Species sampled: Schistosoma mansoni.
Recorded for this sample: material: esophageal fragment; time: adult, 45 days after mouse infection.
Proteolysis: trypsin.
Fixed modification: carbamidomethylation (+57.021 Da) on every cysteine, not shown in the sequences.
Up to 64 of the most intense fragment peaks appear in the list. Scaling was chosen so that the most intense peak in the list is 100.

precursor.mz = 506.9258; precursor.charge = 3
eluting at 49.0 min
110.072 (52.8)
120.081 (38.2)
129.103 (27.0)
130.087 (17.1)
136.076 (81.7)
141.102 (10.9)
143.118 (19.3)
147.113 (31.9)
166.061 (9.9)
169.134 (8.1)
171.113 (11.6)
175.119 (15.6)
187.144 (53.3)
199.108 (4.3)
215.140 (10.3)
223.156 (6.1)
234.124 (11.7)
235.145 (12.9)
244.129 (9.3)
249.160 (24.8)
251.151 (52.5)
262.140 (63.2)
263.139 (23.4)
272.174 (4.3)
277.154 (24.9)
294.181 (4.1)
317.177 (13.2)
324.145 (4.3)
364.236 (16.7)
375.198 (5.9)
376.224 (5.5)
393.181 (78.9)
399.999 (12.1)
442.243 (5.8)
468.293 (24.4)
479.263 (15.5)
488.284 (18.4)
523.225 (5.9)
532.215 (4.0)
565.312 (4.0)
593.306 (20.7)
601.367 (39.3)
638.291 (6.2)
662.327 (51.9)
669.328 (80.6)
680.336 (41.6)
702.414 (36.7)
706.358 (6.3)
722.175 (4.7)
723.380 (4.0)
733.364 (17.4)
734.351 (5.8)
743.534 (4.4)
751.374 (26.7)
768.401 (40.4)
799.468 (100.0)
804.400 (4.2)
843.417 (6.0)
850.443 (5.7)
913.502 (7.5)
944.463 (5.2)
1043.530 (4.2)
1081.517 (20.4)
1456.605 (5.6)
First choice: LHLDNSAVYLMDK 99%
PTMs: none
Explained intensity: 63%
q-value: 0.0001
Order not fixed by the main ion series: L1-H2, Y9-L10
Fragment assignments:
110.072 immonium H
129.103 y1-H2O
130.087 y1-NH3
136.076 immonium Y
143.118 internal AV-CO
147.113 y1
171.113 internal AV
223.156 a2
235.145 internal VY-CO
244.129 y2-H2O
249.160 internal YL-CO
251.151 b2
262.140 y2
263.139 internal VY
277.154 internal YL
364.236 b3
376.224 internal VYL
393.181 y3
479.263 b4
523.225 internal YLMD
565.312 a5
593.306 b5
662.327 b6-H2O
669.328 y5
680.336 b6
723.380 a7
733.364 b7-H2O
734.351 b7-NH3
751.374 b7
768.401 y6
850.443 b8
Further peaks fit a co-eluting peptide: TLPTLLAER (2+), giving y1 175.119, b2 215.140, y3 375.198, y4 488.284, y5 601.367, y6 702.414, y7 799.468